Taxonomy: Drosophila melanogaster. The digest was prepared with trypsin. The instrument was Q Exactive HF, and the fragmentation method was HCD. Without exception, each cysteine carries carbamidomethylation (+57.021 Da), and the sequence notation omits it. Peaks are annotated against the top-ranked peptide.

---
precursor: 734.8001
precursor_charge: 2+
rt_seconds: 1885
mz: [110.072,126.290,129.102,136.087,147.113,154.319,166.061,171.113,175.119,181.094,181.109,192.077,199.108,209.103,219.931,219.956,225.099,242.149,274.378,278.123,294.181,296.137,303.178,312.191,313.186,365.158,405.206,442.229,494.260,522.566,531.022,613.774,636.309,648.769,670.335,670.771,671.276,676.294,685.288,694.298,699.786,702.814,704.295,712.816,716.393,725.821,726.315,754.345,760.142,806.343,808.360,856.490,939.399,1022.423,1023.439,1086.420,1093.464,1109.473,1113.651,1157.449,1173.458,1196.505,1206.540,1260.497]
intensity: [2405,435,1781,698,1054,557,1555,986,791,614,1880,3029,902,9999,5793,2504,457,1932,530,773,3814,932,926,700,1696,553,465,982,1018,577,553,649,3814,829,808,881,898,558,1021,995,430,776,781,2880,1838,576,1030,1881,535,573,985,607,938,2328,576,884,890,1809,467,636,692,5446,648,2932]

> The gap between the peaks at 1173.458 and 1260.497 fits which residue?
Observed 87.039, residue mass 87.032, matched to serine (S).

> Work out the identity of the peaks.
209.103 b2+ | 1196.505 y11-CH4SO+ | 636.309 y5+ | 1260.497 y11+ | 110.072 Imm-H | 181.109 a2+ | 1109.473 y10-CH4SO+ | 808.360 y7+ | 939.399 y8+ | 296.137 b3+ | 303.178 y2+ | 175.119 y1+ | 278.123 b3-H2O+ | 1173.458 y10+ | 365.158 b4-H2O+

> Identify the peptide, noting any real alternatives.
{"AHSSM[+15.9949]MGDGFEQR": "very likely, 90%", "AHSSMM[+15.9949]GDGFEQR": "long shot, 5%"}
Too few site-determining ions to place the modification firmly.

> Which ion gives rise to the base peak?
Peak at m/z 209.103, assigned b2+: the first 2 residues (AH), charge 1+.

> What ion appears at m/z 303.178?
For m/z 303.178, the assignment is y2+: the last 2 residues (QR), charge 1+.